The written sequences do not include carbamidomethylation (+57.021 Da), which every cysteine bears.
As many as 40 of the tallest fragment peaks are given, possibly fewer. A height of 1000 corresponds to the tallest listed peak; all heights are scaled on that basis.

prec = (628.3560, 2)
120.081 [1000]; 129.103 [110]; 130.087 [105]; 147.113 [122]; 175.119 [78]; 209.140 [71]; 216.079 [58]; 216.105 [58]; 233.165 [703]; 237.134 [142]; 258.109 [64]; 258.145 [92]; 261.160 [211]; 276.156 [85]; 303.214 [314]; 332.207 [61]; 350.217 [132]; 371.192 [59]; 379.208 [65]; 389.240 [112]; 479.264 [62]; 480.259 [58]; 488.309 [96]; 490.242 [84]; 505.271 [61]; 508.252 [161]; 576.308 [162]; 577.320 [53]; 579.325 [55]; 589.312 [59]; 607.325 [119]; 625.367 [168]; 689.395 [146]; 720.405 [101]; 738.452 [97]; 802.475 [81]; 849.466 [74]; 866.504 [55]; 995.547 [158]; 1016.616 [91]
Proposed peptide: FLEQIHVLEK, confident, 99%
Calculated mass: 1254.6972 Da
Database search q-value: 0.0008
Measured neutral mass: 1254.697 Da
Cleavage: one end was not made by the enzyme
Order not fixed by the main ion series: F1-L2
Annotated peaks: 120.081 Imm-F | 129.103 y_1-H2O+ | 130.087 y_1-NH3+ | 147.113 y_1+ | 209.140 int. HV-CO | 233.165 a_2+ | 237.134 int. HV | 258.109 int. EQ | 258.145 y_2-H2O+ | 261.160 b_2+ | 276.156 y_2+ | 350.217 int. IHV | 371.192 int. LEQ | 379.208 int. QIH | 389.240 y_3+ | 479.264 int. HVLE | 488.309 y_4+ | 508.252 int. EQIH | 625.367 y_5+ | 738.452 y_6+ | 849.466 b_7-H2O+ | 866.504 y_7+ | 995.547 y_8+

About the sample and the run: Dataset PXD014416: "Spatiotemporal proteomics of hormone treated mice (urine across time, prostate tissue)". The sample analysed here came from Mus musculus. Conditions of this sample: material: urine; treatment: untreated (before hormone pellet); time: 0 weeks. The sample was digested using trypsin. Instrument: Q Exactive (fragmentation by HCD).